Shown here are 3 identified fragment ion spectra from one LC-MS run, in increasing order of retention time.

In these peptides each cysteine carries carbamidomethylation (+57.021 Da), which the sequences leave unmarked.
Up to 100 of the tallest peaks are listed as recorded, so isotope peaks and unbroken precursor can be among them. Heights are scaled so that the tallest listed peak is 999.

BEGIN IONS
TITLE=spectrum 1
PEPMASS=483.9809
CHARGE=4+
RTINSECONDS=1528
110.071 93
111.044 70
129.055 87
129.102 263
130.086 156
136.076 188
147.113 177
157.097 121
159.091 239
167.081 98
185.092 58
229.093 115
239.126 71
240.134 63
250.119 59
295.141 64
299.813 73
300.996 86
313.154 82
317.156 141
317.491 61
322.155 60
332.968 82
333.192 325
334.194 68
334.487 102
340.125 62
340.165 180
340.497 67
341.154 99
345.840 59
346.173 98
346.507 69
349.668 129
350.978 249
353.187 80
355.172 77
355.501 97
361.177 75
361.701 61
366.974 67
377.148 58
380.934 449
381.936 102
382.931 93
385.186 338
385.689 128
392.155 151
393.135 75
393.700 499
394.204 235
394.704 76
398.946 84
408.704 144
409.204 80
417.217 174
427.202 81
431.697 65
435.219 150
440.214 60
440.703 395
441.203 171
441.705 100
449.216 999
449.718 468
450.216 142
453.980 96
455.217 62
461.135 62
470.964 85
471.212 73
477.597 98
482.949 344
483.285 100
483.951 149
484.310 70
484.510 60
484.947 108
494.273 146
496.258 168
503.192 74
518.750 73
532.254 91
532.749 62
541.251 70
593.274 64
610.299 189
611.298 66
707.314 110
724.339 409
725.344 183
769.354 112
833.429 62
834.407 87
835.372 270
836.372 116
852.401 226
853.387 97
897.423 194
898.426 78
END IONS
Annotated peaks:
H immonium 110.071
y1-H2O 129.102
y1-NH3 130.086
Y immonium 136.076
y1 147.113
internal PS-CO 157.097
W immonium 159.091
internal PS-H2O 167.081
internal PS 185.092
internal NN 229.093
b4-NH3²⁺ 239.126
b2-H2O 240.134
b8³⁺ 299.813
y2 333.192
y2+i 334.194
b6-NH3²⁺ 341.154
b6²⁺ 349.668
b10³⁺ 361.177
b7²⁺ 385.186
b7²⁺+i 385.689
internal NNY 392.155
b8-H2O²⁺ 440.214
b8-NH3²⁺ 440.703
b8-NH3²⁺+i 441.203
b8-NH3²⁺+2i 441.705
b8²⁺ 449.216
b8²⁺+i 449.718
b8²⁺+2i 450.216
b4 494.273
y3 496.258
y8²⁺ 518.750
b10-H2O²⁺ 532.254
b10²⁺ 541.251
y4-NH3 593.274
y4 610.299
y4+i 611.298
y5-NH3 707.314
y5 724.339
y5+i 725.344
b8-CH4SO 833.429
y6-NH3 835.372
y6-NH3+i 836.372
y6 852.401
b8 897.423
b8+i 898.426
Assignment: KEVHGM[+15.9949]AQPSQNNYWK
Confidence in the match: 0.99
Next best: none
Modifications: oxidation on M6
Calculated mass: 1931.8948 Da
Cleavages seen: 10 of 15
Precursor neutral mass: 1931.894 Da

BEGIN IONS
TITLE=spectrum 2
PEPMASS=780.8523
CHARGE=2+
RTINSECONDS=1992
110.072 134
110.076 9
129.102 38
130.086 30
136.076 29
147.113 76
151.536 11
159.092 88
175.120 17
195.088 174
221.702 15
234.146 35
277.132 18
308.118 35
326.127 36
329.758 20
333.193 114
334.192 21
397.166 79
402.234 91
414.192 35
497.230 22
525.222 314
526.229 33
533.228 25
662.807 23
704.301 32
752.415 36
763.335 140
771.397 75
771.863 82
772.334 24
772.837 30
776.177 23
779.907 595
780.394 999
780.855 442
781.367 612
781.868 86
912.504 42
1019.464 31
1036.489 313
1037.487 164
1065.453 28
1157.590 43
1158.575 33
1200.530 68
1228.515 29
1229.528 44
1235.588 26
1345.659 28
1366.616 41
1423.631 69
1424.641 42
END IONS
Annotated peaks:
H immonium 110.072
y1-H2O 129.102
y1-NH3 130.086
Y immonium 136.076
y1 147.113
W immonium 159.092
b2 195.088
b3-H2O 308.118
b3 326.127
y2 333.193
b4 397.166
a5 497.230
b5 525.222
b5+i 526.229
b10²⁺ 533.228
internal PSQNNY 704.301
parent-H2O²⁺ 771.863
parent-NH3²⁺ 772.334
parent-NH3²⁺+i 772.837
parent²⁺ 780.855
y8-NH3 1019.464
y8 1036.489
y8+i 1037.487
b10 1065.453
a11 1200.530
b11 1228.515
b11+i 1229.528
y10 1235.588
y11 1366.616
y12 1423.631
y12+i 1424.641
Assignment: HGMAQPSQNNYWK
Confidence in the match: 0.99
Next best: none
Modifications: none
Calculated mass: 1559.6939 Da
Cleavages seen: 8 of 12
Precursor neutral mass: 1559.690 Da

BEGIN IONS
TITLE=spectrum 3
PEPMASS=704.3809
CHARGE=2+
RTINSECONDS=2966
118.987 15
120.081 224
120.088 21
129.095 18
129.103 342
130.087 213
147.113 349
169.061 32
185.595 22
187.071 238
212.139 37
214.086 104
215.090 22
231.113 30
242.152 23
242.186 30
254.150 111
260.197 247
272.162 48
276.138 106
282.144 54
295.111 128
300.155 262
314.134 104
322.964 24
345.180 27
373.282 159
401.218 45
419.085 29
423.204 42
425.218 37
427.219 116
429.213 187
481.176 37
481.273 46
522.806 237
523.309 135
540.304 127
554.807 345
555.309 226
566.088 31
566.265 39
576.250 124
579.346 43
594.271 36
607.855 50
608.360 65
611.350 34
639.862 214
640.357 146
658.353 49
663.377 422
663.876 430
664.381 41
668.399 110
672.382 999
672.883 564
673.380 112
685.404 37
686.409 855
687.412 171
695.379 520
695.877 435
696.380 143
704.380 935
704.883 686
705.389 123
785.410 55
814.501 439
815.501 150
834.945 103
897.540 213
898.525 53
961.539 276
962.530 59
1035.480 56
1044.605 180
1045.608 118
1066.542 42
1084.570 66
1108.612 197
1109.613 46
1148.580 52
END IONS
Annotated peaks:
F immonium 120.081
y1-H2O 129.103
y1-NH3 130.087
y1 147.113
b2-H2O 169.061
b2 187.071
y2-H2O 242.186
y2 260.197
a3 272.162
internal M[+15.9949]K 276.138
b3-H2O 282.144
internal FM[+15.9949] 295.111
b3 300.155
internal PSE 314.134
y3 373.282
internal FM[+15.9949]K 423.204
internal PSEL 427.219
b4-H2O 429.213
y8²⁺ 481.273
y9-CH4SO²⁺ 522.806
y9-CH4SO²⁺+i 523.309
internal PSELL 540.304
y9²⁺ 554.807
y9²⁺+i 555.309
b5-H2O 576.250
y10²⁺ 611.350
y11²⁺ 639.862
b6-CH4SO 658.353
y6-H2O 668.399
parent-CH4SO²⁺ 672.382
parent-CH4SO²⁺+i 672.883
parent-CH4SO²⁺+2i 673.380
y6 686.409
y6+i 687.412
parent-H2O²⁺ 695.379
parent-H2O²⁺+i 695.877
parent-H2O²⁺+2i 696.380
parent²⁺ 704.380
parent²⁺+i 704.883
parent²⁺+2i 705.389
y7 814.501
y7+i 815.501
y8-CH4SO 897.540
y8 961.539
b9 1035.480
y9-CH4SO 1044.605
y9-CH4SO+i 1045.608
b10-CH4SO 1084.570
y9 1108.612
y9+i 1109.613
Assignment: EGIFM[+15.9949]KPSELLK
Confidence in the match: 0.99
Next best: none
Modifications: oxidation on M5
Calculated mass: 1406.7479 Da
Cleavages seen: 9 of 11
Precursor neutral mass: 1406.747 Da

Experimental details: Derived from Homo sapiens. Fragmentation = HCD.